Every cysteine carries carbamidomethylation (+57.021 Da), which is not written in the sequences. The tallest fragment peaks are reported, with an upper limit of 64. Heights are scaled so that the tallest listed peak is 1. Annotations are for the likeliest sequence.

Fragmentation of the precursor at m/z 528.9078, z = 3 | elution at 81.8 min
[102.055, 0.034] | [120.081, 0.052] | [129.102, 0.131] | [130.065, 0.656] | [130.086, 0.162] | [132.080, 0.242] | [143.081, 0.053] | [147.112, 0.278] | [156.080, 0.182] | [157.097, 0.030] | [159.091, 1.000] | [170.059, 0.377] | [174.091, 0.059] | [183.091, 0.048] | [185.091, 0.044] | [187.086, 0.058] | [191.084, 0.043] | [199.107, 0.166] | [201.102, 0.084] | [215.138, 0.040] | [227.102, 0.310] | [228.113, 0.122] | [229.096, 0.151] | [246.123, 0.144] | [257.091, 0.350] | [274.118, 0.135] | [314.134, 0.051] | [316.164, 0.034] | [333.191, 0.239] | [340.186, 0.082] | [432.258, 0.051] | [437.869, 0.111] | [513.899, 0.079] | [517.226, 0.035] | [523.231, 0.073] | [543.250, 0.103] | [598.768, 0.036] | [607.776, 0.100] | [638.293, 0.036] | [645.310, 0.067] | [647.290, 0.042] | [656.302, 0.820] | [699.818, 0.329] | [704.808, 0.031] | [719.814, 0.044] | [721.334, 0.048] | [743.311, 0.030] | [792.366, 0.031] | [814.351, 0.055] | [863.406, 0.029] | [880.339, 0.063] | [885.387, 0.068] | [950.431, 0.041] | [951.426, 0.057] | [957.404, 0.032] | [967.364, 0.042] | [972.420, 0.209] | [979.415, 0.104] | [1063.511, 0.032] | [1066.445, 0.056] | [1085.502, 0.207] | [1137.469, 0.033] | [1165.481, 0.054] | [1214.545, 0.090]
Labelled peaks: y1+ +K 147.112 | y2+ +W 333.191 | y3+ +V 432.258 | y5+ +CE(+21.98) 743.311 | y6+ +A 814.351 | y7+ +A 885.387 | y8+ +S 972.420 | y9+ +L 1085.502 | y9++ 543.250 | y10+ +E 1214.545 | y10++ 607.776 | y11++ +P 656.302 | y11+++ 437.869 | y12++ +S 699.818 | b2+ +WS 274.118 | y1-H2O+ 129.102 | y1-NH3+ 130.086 | y2-NH3+ 316.164 | y10-H2O++ 598.768 | y11-H2O++ 647.290 | a2+ 246.123 | prec-NH3+++ 523.231 | internal AA 143.081 | internal SP-CO 157.097 | internal SP 185.091 | internal PE-CO 199.107 | internal PE 227.102 | internal SPE 314.134 | internal PEL 340.186 | imm(E) 102.055 | imm(W) 159.091
Putative peptide: WSPELSAACEVWK + a sodium ion in place of a proton (+21.982 Da) (site open) [highly likely]
Observed mass: 1583.702 Da

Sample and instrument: Origin (species): Marchantia polymorpha. Sample details: run type: fraction series; material: thallus with rhizoids; pooled conditions: Tak-1, Tak-2, Mpfer-1, Mpmri-1; extract: strong cation exchange fractionation; fraction: SCX fraction 8. Proteolysis: trypsin. Spectra were recorded on Q Exactive Plus using HCD fragmentation.